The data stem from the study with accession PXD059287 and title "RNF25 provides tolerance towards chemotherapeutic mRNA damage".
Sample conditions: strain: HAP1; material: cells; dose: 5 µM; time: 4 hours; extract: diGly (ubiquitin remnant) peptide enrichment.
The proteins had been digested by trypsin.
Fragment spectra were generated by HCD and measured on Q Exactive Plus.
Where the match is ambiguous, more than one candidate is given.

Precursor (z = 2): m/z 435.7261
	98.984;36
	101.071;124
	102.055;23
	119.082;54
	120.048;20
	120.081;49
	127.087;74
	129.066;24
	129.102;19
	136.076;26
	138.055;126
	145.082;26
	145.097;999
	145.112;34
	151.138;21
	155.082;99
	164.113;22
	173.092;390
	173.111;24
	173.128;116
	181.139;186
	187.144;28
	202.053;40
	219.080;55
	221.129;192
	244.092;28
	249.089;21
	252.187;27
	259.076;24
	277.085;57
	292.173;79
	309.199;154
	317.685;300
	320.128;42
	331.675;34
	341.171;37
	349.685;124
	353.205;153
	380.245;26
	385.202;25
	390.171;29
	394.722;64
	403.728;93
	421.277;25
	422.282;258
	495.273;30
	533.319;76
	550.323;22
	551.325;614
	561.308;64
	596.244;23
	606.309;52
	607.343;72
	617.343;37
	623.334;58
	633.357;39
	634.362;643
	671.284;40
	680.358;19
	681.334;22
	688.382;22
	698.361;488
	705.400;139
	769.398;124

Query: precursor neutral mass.
869.438 Da, where the mass equals 2 times (m/z − 1.00728).

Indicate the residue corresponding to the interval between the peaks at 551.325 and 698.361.
Gap 147.036: methionine (M) with oxidation, residue mass 147.035.

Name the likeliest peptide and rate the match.
TAM(ox)ELQR(+6)
Posterior probability: 0.99

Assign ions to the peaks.
181.139 = y1, 309.199 = y2, 422.282 = y3, 551.325 = y4, 698.361 = y5, 349.685 = y5²⁺, 769.398 = y6, 385.202 = y6²⁺, 173.092 = b2, 320.128 = b3, 164.113 = y1-NH3, 292.173 = y2-NH3, 533.319 = y4-H2O, 634.362 = y5-CH4SO, 681.334 = y5-NH3, 317.685 = y5-CH4SO²⁺, 341.171 = y5-NH3²⁺, 705.400 = y6-CH4SO, 353.205 = y6-CH4SO²⁺, 155.082 = b2-H2O, 145.097 = a2, 403.728 = precursor-CH4SO²⁺, 219.080 = internal AM(ox), 249.089 = internal M(ox)E-CO, 259.076 = internal M(ox)E-H2O, 277.085 = internal M(ox)E, 390.171 = internal M(ox)EL, 101.071 = imm(Q), 102.055 = imm(E)

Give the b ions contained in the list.
b2 and b3.

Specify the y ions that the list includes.
y1, y2, y3, y4, y5 and y6.